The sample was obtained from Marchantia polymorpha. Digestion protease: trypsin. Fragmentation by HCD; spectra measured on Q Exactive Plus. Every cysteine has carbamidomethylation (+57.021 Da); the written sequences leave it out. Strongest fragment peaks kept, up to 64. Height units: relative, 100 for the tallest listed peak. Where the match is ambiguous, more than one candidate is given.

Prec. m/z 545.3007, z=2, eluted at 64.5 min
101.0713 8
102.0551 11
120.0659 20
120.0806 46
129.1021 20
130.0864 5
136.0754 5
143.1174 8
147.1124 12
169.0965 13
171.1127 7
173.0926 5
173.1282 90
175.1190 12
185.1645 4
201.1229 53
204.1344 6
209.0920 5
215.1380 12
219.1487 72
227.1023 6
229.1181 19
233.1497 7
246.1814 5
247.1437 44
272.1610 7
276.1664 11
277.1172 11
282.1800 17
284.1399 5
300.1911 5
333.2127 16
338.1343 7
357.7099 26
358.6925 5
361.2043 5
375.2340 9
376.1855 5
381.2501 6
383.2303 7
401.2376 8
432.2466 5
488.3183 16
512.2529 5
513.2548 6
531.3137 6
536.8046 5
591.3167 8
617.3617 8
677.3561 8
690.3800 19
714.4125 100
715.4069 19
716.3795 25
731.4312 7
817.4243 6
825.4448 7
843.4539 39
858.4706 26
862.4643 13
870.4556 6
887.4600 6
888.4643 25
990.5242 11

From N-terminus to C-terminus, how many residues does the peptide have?
The peptide has 9 residues.

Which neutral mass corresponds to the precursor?
1088.587 Da. Working: subtract the proton mass 1.00728 from the m/z, then multiply by 2.

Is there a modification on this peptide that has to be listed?
None.

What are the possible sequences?
1. VFEPELVTR [99%]

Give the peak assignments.
102.0551: E immonium
120.0806: F immonium
175.1190: y1
219.1487: a2
247.1437: b2
276.1664: y2
357.7099: y6^2
375.2340: y3
376.1855: b3
488.3183: y4
617.3617: y5
714.4125: y6
825.4448: y7-H2O
843.4539: y7
990.5242: y8

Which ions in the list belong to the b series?
b2 and b3.

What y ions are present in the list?
y1, y2, y3, y4, y5, y6, y7 and y8.

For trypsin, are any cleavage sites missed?
Zero.

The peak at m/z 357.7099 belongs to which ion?
m/z 357.7099, ion y6^2, the last 6 residues (PELVTR), charge 2+.